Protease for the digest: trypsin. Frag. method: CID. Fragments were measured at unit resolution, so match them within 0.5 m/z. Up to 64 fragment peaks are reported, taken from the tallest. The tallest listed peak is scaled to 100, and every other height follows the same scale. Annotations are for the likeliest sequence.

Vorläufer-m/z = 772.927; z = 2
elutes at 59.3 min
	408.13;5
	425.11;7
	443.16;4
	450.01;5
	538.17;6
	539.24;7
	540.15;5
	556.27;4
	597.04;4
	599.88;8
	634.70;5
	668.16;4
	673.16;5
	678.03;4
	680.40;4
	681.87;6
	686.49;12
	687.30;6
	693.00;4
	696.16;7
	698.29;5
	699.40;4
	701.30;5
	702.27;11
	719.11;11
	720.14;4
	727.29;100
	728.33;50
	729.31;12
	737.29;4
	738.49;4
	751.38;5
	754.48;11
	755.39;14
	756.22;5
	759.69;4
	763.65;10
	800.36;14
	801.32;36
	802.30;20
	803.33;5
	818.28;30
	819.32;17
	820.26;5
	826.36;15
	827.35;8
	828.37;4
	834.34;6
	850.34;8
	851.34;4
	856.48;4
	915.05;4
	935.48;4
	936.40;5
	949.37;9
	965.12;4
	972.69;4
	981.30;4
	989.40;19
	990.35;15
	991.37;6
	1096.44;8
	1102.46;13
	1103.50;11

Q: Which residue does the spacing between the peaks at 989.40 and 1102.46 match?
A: The spacing comes out at 113.06. That corresponds to leucine or isoleucine (L/I), residue mass 113.08.

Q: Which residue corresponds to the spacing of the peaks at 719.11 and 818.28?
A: The residue matching the gap of 99.17 is valine (V), residue mass 99.07.

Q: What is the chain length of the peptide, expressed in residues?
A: The peptide has 15 residues.

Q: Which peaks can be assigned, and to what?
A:
- 727.29: y7
- 826.36: y8 +V
- 989.40: y9 +Y
- 1102.46: y10 +I
- 737.29: y14 2+
- 443.16: b5
- 556.27: b6 +I
- 719.11: b7 +Y
- 818.28: b8 +V
- 425.11: b5-H2O
- 538.17: b6-H2O
- 539.24: b6-NH3
- 701.30: b7-H2O
- 702.27: b7-NH3
- 800.36: b8-H2O
- 801.32: b8-NH3
- 763.65: p-H2O 2+
- 720.14: b7 iso1
- 728.33: y7 iso1
- 802.30: b8-NH3 iso1
- 819.32: b8 iso1
- 827.35: y8 iso1
- 990.35: y9 iso1
- 1103.50: y10 iso1

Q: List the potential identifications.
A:
1) ANASVIYVPPPFAAK, probability 0.99

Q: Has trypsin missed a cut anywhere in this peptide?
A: The peptide contains none.